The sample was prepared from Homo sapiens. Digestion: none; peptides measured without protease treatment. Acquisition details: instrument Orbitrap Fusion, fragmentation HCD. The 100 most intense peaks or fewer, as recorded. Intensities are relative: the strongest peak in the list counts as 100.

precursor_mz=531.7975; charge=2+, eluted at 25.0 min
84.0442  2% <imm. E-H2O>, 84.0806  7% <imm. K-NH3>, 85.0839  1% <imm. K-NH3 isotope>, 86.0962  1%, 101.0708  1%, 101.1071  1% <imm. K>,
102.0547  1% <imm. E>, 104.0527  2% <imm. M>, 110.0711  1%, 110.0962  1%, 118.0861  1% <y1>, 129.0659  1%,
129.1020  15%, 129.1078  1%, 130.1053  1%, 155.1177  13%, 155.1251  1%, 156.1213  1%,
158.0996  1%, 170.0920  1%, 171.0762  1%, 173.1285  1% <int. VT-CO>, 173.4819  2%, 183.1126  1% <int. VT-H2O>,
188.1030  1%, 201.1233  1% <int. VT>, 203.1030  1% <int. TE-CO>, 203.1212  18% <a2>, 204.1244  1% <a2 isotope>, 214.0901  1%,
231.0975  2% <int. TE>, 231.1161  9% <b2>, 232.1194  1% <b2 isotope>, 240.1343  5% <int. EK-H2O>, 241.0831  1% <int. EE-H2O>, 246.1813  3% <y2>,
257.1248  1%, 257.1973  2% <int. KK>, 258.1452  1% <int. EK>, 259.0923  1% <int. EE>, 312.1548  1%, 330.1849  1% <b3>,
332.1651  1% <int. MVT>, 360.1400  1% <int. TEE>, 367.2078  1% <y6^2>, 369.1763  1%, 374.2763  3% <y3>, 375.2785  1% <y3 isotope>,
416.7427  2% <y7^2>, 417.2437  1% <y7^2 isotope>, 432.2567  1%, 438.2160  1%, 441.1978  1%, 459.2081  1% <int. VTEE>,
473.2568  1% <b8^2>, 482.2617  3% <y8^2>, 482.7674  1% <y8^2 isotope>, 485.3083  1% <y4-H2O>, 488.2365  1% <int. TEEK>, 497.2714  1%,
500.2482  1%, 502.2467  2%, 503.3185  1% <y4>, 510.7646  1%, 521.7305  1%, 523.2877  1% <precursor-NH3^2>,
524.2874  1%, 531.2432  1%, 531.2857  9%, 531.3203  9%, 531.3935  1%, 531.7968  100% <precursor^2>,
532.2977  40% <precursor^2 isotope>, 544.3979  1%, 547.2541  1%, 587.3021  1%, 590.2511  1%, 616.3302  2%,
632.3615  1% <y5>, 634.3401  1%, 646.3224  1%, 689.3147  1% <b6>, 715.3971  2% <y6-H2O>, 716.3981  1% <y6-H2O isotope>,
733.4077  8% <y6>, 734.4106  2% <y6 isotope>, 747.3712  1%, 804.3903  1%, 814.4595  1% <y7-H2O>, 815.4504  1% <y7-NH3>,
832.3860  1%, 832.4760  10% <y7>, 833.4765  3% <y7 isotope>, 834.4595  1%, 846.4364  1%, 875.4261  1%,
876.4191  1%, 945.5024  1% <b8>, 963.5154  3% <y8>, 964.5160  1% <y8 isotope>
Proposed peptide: VMVTEEKKV, probability 99%
Error: +1.3 ppm | Share of listed intensity explained: 75% | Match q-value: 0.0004 | From protein: Ribonuclease H2 subunit C (RNASEH2C, Q8TDP1) | Residues: 83-91 | Protein's organism: Homo sapiens | Measured neutral mass: 1061.580 Da